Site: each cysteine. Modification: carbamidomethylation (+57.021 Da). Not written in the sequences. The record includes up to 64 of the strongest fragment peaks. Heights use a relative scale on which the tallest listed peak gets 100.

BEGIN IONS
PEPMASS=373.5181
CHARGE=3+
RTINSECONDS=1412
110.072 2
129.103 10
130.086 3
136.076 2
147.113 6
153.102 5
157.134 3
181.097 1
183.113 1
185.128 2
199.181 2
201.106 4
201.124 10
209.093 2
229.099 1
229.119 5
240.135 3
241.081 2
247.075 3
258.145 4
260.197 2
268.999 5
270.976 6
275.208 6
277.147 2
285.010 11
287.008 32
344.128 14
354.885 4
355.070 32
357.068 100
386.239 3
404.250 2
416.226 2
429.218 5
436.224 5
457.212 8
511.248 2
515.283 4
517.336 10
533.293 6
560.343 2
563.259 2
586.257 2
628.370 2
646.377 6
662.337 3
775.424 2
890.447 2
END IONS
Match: PMDLEEEKK
Confidence: very strong, 99%
Calculated mass: 1117.5325 Da
Mass error: -0.0 ppm
Protein's organism: Homo sapiens
Neutral mass: 1117.532 Da
Labelled peaks: 147.113 (y1), 275.208 (y2), 404.250 (y3), 533.293 (y4), 662.337 (y5), 775.424 (y6), 890.447 (y7), 511.248 (y8++), 229.099 (b2), 344.128 (b3), 457.212 (b4), 586.257 (b5), 129.103 (y1-H2O), 130.086 (y1-NH3), 386.239 (y3-H2O), 515.283 (y4-H2O), 258.145 (y4-H2O++), 201.106 (a2), 429.218 (a4)

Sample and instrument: organism=Homo sapiens. Digestion was done with trypsin. Fragment ions were generated by HCD.